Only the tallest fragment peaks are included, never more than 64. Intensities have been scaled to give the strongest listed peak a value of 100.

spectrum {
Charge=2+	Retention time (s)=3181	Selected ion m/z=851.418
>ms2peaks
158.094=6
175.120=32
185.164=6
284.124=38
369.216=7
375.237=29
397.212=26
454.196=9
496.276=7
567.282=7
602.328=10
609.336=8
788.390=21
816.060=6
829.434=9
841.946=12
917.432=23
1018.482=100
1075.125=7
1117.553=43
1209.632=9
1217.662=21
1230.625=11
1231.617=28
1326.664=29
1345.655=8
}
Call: TSPADLVTEADINAER
Confidence: very strong, 99%
Modifications: none
Formula: C70H116N20O29
Theoretical neutral mass: 1700.8217 Da
Bonds covered: 8 of 15
Source protein: Inositol monophosphatase family protein (BruAb1_0845, Q57DS3)
Residues: 39-54
Protein's organism: Brucella abortus
Neutral mass: 1700.821 Da
Residues whose order the peaks leave open: T1-A4, A10-D11, I12-E15
Peak assignments:
1018.482,y9
1117.553,y10
284.124,int PAD
175.120,y1
397.212,int PADL
917.432,y8
788.390,y7
1230.625,y11
602.328,y5
454.196,b5-18
1345.655,y12
567.282,b6-18
496.276,int PADLV
158.094,y1-17

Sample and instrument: Derived from Brucella abortus. Brucella abortus was exposed for 3 h to seven single stresses (serum, nutrient starvation, acid/heat/salt/osmotic, peroxide/nitric oxide, oxygen deficiency, iron limitation, polymyxin B) and a combined multi-stress, then compared with a control grown in tryptic soy broth. Label-free proteomics quantified the proteome changes, with two biological and two technical replicates per condition. The sample: strain: 104-M; material: cells. The proteins were cleaved with trypsin. Acquisition was done on Q Exactive.